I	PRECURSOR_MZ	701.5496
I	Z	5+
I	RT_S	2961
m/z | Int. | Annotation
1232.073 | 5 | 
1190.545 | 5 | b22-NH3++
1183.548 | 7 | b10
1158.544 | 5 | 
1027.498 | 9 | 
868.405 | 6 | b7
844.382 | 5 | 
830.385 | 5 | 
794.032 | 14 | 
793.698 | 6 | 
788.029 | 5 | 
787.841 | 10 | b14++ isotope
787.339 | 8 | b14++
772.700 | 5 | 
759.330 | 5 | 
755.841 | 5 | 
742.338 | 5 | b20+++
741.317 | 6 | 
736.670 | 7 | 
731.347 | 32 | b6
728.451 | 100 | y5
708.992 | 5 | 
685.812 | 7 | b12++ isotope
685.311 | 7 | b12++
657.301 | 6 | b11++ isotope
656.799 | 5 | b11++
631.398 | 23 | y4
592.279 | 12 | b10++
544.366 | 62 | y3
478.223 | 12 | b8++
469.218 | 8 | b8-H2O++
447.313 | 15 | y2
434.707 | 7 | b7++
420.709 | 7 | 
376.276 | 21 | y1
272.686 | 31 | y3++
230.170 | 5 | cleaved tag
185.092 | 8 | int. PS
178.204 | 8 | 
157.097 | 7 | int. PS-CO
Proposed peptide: RPFTNDHSLDEGM[Oxidation]GLVHSNTATEHIPSPAK[TMT6plex]
Confidence in the match: 0.90
Other contenders: none
Share of listed intensity explained: 80%
Bond coverage: 13 of 29
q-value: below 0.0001
Protein match: Hydroxymethylglutaryl-CoA synthase, cytoplasmic (Hmgcs1, Q8JZK9)
Location: 469-498

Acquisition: The origin of the sample is Mus musculus. The sample: run type: fraction series; material: liver; genotype: Hlcs floxed; time: 24 h fasted; tmt mix: eGFP-injected control and iCre-injected Hlcs liver knockout; fraction: 20. Protease used: trypsin. MS2 spectra: HCD, acquired on Orbitrap Fusion Lumos.